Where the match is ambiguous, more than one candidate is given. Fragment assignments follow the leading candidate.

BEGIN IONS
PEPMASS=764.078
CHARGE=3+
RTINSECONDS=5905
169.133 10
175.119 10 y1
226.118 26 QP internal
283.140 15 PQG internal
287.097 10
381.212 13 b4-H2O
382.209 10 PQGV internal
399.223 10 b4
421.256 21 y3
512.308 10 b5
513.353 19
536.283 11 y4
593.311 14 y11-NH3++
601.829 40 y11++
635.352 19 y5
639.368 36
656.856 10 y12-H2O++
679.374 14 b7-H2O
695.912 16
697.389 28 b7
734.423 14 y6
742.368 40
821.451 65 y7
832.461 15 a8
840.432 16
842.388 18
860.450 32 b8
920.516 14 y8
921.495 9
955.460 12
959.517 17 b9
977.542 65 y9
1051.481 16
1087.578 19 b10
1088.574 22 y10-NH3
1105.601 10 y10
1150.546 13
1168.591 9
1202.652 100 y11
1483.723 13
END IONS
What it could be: {"PSITLGQYVQPQGVSVVDFVR with an M+1 precursor": "fairly confident, 90%"}
Mods: none; Elemental formula: C104H165N27O31; Calculated monoisotopic mass: 2288.2165 Da; Share of listed intensity explained: 73%; Species: Homo sapiens; Precursor neutral mass: 2289.212 Da (M+1 peak); Residues whose order the peaks leave open: P1-T4, G6-Q7, F19-V20

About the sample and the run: Sampled organism(s): Homo sapiens. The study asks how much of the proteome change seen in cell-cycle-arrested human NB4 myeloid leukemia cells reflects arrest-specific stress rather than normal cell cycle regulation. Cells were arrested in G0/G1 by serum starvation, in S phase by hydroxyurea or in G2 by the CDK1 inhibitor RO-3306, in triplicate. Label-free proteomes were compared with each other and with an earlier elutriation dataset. The sample: strain: NB4; material: cells; medium: RPMI-1640; method: label-free nanoLC-MS/MS, Q Exactive, Top10 HCD. Precursor fragmentation: HCD.